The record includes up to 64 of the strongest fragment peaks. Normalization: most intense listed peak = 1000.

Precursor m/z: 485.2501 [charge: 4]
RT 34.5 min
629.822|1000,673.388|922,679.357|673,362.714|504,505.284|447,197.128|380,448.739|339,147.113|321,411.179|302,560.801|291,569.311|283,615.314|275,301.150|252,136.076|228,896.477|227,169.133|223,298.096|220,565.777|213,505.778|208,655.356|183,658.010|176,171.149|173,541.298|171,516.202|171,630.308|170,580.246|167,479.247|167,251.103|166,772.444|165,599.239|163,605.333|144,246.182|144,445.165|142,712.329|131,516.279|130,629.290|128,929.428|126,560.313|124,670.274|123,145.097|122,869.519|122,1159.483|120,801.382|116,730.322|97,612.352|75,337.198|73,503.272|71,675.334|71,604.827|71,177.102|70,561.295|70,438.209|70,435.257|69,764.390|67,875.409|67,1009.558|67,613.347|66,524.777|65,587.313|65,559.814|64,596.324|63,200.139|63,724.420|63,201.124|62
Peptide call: IC[Carbamidomethyl]HFATAQLGDARNHVK
How sure: almost certain
Elemental formula: C83H132N28O24S
Theoretical neutral mass: 1936.9690 Da
Error: +1.2 ppm
Intensity explained: 39%
From protein: Zinc finger protein 407 (ZNF407, Q9C0G0)
Location: 1571-1587
Protein's organism: Homo sapiens
Measured neutral mass: 1936.971 Da
Explained peaks: 147.113 -> y(1) +K, 246.182 -> y(2) +V, 724.420 -> y(6), 362.714 -> y(6)(2+), 896.477 -> y(8) +GD, 448.739 -> y(8)(2+), 1009.558 -> y(9) +L, 505.284 -> y(9)(2+), 569.311 -> y(10)(2+) +Q, 604.827 -> y(11)(2+) +A, 655.356 -> y(12)(2+) +T, 764.390 -> y(14)(2+) +FA, 411.179 -> b(3) +IC[Carbamidomethyl]H, 629.290 -> b(5) +FA, 730.322 -> b(6) +T, 801.382 -> b(7) +A, 929.428 -> b(8) +Q, 560.313 -> y(10)-18(2+), 560.801 -> y(10)-17(2+), 596.324 -> y(11)-17(2+), 712.329 -> b(6)-18, 301.150 -> int(TAQ), 445.165 -> int(C[Carbamidomethyl]HF), 479.247 -> int(ARNH), 516.202 -> int(C[Carbamidomethyl]HFA)

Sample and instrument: Organism(s): Homo sapiens. Conditions of this sample: strain: U2OS; treatment: untreated; time: 0 h; extract: His10-SUMO-2 conjugate purification (denaturing). The enzyme used for digestion was trypsin. For these spectra the fragmentation method was HCD.